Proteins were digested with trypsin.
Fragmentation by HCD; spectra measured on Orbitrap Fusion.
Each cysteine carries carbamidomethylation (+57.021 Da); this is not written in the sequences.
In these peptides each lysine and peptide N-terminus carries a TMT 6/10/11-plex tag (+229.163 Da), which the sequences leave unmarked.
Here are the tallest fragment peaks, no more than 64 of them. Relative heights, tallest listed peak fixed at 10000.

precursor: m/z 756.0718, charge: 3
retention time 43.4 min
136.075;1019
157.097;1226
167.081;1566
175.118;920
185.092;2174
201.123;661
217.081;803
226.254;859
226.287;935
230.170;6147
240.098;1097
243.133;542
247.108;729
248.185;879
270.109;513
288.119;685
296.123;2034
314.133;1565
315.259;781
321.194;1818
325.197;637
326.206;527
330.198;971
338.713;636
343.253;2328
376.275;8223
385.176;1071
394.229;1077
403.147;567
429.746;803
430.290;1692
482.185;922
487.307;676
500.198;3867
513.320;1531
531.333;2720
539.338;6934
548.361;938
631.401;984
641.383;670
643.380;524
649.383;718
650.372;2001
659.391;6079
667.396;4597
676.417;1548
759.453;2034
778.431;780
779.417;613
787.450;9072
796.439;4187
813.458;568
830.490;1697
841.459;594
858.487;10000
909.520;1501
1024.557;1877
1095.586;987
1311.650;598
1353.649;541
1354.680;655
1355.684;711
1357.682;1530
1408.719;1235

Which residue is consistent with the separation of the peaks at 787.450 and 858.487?
Gap: 71.037 | Match: alanine (A) | Residue mass: 71.037

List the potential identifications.
ISTQQAPSEADLEQYK (prob. 99%)

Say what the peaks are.
376.275 is y1 +K | 539.338 is y2 +Y | 667.396 is y3 +Q | 796.439 is y4 +E | 909.520 is y5 +L | 1024.557 is y6 +D | 1095.586 is y7 +A | 1311.650 is y9 +SE | 1408.719 is y10 +P | 343.253 is b1 +I | 531.333 is b3 +ST | 659.391 is b4 +Q | 787.450 is b5 +Q | 858.487 is b6 +A | 1357.682 is b11 | 649.383 is y3-H2O | 650.372 is y3-NH3 | 778.431 is y4-H2O | 779.417 is y4-NH3 | 513.320 is b3-H2O | 641.383 is b4-H2O | 841.459 is b6-NH3 | 315.259 is a1 | 631.401 is a4 | 759.453 is a5 | 830.490 is a6 | 157.097 is internal-PS-CO | 167.081 is internal-PS-H2O | 185.092 is internal-PS | 217.081 is internal-SE | 243.133 is internal-LE | 270.109 is internal-SEA-H2O | 288.119 is internal-SEA | 296.123 is internal-PSE-H2O | 314.133 is internal-PSE | 403.147 is internal-SEAD | 500.198 is internal-PSEAD | 136.075 is Imm-Y | 230.170 is intact tag

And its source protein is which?
Sec1 family domain-containing protein 1 (SCFD1, Q8WVM8), residues 462 to 477.